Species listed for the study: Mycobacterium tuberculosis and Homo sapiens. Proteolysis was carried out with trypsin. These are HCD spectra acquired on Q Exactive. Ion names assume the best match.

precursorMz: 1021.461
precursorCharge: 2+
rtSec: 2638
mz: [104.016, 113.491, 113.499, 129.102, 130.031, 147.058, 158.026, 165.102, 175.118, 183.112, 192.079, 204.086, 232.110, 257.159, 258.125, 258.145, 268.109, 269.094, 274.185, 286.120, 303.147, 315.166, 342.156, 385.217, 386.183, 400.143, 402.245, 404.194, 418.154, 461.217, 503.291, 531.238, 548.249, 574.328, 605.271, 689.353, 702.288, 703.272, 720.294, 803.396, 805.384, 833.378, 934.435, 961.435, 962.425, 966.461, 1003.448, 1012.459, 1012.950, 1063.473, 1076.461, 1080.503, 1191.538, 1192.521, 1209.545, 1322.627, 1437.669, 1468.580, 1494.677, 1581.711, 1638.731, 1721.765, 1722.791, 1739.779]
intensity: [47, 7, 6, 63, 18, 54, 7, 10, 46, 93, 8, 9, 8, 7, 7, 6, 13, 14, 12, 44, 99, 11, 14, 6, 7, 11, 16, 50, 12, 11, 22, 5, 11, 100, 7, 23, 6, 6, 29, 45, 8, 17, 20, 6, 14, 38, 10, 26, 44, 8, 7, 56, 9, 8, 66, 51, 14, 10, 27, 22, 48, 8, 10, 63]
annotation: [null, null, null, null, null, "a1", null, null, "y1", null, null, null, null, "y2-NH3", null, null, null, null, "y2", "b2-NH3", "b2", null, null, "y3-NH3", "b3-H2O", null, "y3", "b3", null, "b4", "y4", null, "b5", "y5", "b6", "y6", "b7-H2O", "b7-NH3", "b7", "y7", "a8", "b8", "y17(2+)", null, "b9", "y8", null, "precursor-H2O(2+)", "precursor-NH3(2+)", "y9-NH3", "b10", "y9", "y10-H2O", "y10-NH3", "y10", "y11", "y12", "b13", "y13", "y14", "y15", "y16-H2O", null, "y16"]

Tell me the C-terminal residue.
Arginine, i.e. R.

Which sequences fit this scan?
C[+71.0371]KTGSGDIENYNDATQVR [90%]

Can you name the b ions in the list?
b2, b3, b4, b5, b6, b7, b8, b9, b10 and b13.